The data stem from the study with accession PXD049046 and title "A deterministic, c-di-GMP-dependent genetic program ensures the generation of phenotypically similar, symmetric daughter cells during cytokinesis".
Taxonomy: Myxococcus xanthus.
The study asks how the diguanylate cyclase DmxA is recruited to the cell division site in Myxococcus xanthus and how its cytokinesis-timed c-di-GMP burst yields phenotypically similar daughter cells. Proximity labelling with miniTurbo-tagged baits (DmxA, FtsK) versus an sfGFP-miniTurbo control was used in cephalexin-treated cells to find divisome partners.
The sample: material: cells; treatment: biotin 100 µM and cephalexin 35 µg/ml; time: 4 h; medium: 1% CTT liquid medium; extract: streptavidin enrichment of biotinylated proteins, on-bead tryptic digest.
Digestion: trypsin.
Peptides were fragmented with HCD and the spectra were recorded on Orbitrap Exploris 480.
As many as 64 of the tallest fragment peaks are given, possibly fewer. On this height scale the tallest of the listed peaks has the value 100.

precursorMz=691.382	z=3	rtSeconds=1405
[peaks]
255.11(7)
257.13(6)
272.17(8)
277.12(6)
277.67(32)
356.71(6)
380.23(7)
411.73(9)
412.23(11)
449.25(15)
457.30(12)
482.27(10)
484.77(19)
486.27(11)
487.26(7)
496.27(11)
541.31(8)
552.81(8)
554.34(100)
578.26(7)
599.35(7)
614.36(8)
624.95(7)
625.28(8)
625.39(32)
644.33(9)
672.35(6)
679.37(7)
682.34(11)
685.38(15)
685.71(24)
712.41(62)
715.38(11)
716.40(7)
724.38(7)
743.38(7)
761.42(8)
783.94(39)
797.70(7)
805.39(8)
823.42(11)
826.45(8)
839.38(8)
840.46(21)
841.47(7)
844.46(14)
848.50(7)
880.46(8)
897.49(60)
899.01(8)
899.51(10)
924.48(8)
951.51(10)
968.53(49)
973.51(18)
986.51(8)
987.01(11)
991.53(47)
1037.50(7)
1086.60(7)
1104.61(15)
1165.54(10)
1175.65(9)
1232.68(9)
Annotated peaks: 554.34 is y5, 277.67 is y5^2+, 712.41 is y7 +SA, 356.71 is y7^2+, 840.46 is y8 +Q, 897.49 is y9 +G, 449.25 is y9^2+, 968.53 is y10 +A, 484.77 is y10^2+, 541.31 is y11^2+ +I, 783.94 is y16^2+, 599.35 is y18^3+ +TK, 277.12 is b2 +EF, 716.40 is b6, 844.46 is b8 +AG, 991.53 is b9 +F, 496.27 is b9^2+, 1104.61 is b10 +I, 552.81 is b10^2+, 1175.65 is b11 +A, 1232.68 is b12 +G, 724.38 is b14^2+ +QS, 411.73 is y8-H2O^2+, 412.23 is y8-NH3^2+, 880.46 is y9-NH3, 951.51 is y10-NH3, 826.45 is b8-H2O, 973.51 is b9-H2O, 487.26 is b9-H2O^2+, 1086.60 is b10-H2O, 672.35 is b13-NH3^2+, 715.38 is b14-H2O^2+, 685.38 is precursor-H2O^3+, 685.71 is precursor-NH3^3+, 257.13 is internal-AGQ, 380.23 is internal-PPGK, 486.27 is internal-PIAGF
Best match: EFTKPIAGFIAGQSAPPGKR (prob. 99%)
Elemental formula: C95H150N26O26
Share of listed intensity explained: 74%
Bond coverage: 11 of 19
Organism: Myxococcus xanthus
Precursor neutral mass: 2071.124 Da
Residues the ladder does not order: E1-F2, T3-K4, P5-I6, A7-G8, P16-R20